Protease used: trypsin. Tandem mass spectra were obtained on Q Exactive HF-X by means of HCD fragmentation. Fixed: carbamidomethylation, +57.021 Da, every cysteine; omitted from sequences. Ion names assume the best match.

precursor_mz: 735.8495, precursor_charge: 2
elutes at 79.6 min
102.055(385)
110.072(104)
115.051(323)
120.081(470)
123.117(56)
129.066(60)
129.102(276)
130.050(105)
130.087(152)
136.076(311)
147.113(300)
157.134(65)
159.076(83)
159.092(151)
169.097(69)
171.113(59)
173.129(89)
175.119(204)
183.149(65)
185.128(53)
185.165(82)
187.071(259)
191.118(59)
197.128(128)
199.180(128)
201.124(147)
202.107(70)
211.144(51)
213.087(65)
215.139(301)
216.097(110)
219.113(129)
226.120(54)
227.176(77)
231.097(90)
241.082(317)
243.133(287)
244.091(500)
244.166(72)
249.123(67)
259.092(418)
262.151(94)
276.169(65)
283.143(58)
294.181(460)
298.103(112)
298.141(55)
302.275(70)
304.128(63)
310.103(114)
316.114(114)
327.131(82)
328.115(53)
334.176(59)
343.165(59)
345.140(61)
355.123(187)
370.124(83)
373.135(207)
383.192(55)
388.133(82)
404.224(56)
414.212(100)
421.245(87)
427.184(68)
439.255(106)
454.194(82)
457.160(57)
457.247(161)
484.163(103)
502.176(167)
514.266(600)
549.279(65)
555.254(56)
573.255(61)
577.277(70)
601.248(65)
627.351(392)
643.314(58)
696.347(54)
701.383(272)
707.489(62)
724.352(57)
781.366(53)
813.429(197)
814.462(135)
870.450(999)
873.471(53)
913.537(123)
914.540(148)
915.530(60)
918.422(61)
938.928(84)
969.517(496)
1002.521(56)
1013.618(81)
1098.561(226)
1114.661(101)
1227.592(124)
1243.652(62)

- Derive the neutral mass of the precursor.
  The neutral mass is 1469.684 Da, from (m/z − 1.00728) × 2.

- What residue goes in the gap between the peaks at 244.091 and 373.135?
  Gap of 129.044 observed, consistent with residue mass 129.043 for glutamate (E).

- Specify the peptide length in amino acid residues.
  The peptide has 13 residues.

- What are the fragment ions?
  - Imm-E, 102.055
- b2, 115.051
- Imm-F, 120.081
- y1-H2O, 129.102
- y1-NH3, 130.087
- Imm-Y, 136.076
- y1, 147.113
- GE-CO internal, 159.076
- Imm-W, 159.092
- LG internal, 171.113
- GE internal, 187.071
- a3, 216.097
- EE-CO internal, 231.097
- EE-H2O internal, 241.082
- b3, 244.091
- EE internal, 259.092
- y2-H2O, 276.169
- y2, 294.181
- GEE-H2O internal, 298.103
- GEE internal, 316.114
- LGY internal, 334.176
- a4, 345.140
- b4-H2O, 355.123
- EEE-H2O internal, 370.124
- b4, 373.135
- EEE internal, 388.133
- GWLG internal, 414.212
- y3, 457.247
- b5-H2O, 484.163
- b5, 502.176
- y4, 514.266
- a6, 573.255
- b6, 601.248
- y5, 627.351
- y6, 813.429
- y7, 870.450
- y8, 969.517
- y9, 1098.561
- y10, 1227.592

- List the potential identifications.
  GGEEEVGWLGYFK
Posterior probability: 99%

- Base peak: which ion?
  The ion y7 gives the peak at m/z 870.450; it corresponds to the last 7 residues (GWLGYFK), charge 1+.

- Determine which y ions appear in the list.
  y1, y2, y3, y4, y5, y6, y7, y8, y9 and y10.

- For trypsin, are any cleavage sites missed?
  Zero missed sites.